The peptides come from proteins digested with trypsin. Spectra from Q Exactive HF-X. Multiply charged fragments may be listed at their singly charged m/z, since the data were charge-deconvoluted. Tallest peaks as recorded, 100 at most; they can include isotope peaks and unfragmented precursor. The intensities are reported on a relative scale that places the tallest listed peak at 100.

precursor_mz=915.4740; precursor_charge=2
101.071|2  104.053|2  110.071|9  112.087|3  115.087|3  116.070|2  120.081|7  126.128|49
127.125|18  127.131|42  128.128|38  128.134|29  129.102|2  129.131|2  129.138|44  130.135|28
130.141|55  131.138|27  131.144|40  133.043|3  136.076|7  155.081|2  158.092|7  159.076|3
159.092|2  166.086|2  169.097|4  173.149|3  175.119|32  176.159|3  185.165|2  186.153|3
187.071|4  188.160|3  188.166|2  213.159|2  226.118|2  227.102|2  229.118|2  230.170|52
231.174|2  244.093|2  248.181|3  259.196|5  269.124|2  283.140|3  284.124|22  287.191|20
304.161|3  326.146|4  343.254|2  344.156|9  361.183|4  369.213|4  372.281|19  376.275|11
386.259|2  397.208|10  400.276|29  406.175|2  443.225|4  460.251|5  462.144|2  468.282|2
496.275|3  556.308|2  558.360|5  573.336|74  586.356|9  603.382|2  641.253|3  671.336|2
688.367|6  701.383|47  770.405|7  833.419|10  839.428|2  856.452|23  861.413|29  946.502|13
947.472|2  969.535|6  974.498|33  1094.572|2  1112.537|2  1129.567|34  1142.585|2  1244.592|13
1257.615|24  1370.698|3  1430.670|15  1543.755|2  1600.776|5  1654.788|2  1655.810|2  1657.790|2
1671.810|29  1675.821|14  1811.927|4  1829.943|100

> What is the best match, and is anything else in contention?
[+229.1629]-GLWDC[+57.0215]LPADLVGER (very high, 99%)

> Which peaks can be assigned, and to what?
| m/z | ion |
|---|---|
| 112.09 | Imm-R-17 |
| 126.13 | tag reporter |
| 127.13 | tag reporter |
| 127.13 | tag reporter |
| 128.13 | tag reporter |
| 128.13 | tag reporter |
| 129.13 | tag reporter |
| 129.14 | tag reporter |
| 130.14 | tag reporter |
| 130.14 | tag reporter |
| 131.14 | tag reporter |
| 131.14 | tag reporter |
| 133.04 | Imm-C(cam) |
| 158.09 | y1-17 |
| 159.08 | AD-28 internal |
| 159.09 | Imm-W |
| 169.10 | PA internal |
| 175.12 | y1 |
| 185.17 | LV-28 internal |
| 187.07 | AD internal |
| 213.16 | LV internal |
| 229.12 | DL internal |
| 230.17 | cleaved tag |
| 231.17 | cleaved tag 13C |
| 259.20 | a1 |
| 284.12 | PAD internal |
| 287.19 | b1 |
| 304.16 | y2 |
| 344.16 | y3-17 |
| 361.18 | y3 |
| 372.28 | a2 |
| 397.21 | LPAD internal |
| 400.28 | b2 |
| 443.23 | y4-17 |
| 460.25 | y4 |
| 462.14 | WDC[+57.0215] internal |
| 496.28 | PADLV internal |
| 556.31 | y5-17 |
| 558.36 | a3 |
| 573.34 | y5 |
| 586.36 | b3 |
| 671.34 | y6-17 |
| 688.37 | y6 |
| 701.38 | b4 |
| 833.42 | a5 |
| 839.43 | y8-17 |
| 856.45 | y8 |
| 861.41 | b5 |
| 946.50 | a6 |
| 969.54 | y9 |
| 974.50 | b6 |
| 1112.54 | y10-17 |
| 1129.57 | y10 |
| 1142.59 | b8 |
| 1244.59 | y11 |
| 1257.62 | b9 |
| 1370.70 | b10 |
| 1430.67 | y12 |
| 1543.76 | y13 |
| 1829.94 | parent |

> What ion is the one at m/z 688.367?
The peak at m/z 688.367 is assigned to y6, which represents the last 6 residues (DLVGER), charge 1+.

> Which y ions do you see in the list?
y1, y2, y3, y4, y5, y6, y8, y9, y10, y11, y12 and y13.

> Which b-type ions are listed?
b1, b2, b3, b4, b5, b6, b8, b9 and b10.